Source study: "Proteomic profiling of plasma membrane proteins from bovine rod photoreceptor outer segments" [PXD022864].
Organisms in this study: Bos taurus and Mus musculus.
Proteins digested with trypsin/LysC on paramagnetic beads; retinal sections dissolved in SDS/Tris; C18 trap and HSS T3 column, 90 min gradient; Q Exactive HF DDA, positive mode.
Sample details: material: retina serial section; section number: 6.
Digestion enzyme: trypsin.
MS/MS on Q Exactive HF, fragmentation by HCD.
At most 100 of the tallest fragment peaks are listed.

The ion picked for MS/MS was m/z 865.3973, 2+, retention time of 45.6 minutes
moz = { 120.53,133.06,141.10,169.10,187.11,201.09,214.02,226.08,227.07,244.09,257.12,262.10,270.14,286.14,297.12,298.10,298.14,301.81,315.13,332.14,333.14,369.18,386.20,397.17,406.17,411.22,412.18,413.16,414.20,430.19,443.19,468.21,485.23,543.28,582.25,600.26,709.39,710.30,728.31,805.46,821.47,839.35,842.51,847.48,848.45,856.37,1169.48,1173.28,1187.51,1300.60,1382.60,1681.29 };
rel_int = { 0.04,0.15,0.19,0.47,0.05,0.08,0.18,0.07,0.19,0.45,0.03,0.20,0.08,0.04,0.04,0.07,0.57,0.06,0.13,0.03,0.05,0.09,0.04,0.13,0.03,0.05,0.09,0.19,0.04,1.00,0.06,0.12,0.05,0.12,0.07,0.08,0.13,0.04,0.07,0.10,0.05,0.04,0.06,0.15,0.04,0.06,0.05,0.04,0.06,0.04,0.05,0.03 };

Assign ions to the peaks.
mz,ion
133.06,y1
141.10,PA-CO internal
169.10,PA internal
201.09,AE internal
244.09,y2-H2O
257.12,QQ internal
262.10,y2
286.14,ADV internal
297.12,b3-H2O
298.10,b3-NH3
298.14,PAE internal
315.13,b3
332.14,TTE internal
333.14,y3
386.20,a4
397.17,b4-NH3
411.22,ELPA internal
412.18,y4-H2O
413.16,y4-NH3
414.20,b4
430.19,y4
443.19,ADQQ internal
468.21,b5-NH3
485.23,b5
543.28,y5
582.25,b6-H2O
600.26,b6
710.30,b7-H2O
728.31,b7
839.35,b8-NH3
856.37,b8
1187.51,b11
1300.60,b12

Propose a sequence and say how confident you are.
QADVADQQTTELPAEN
Probability correct: 0.99
Other possibilities: -

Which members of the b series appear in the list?
b3, b4, b5, b6, b7, b8, b11 and b12.

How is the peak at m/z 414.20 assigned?
m/z 414.20 is due to b4, that is, the first 4 residues (QADV), charge 1+.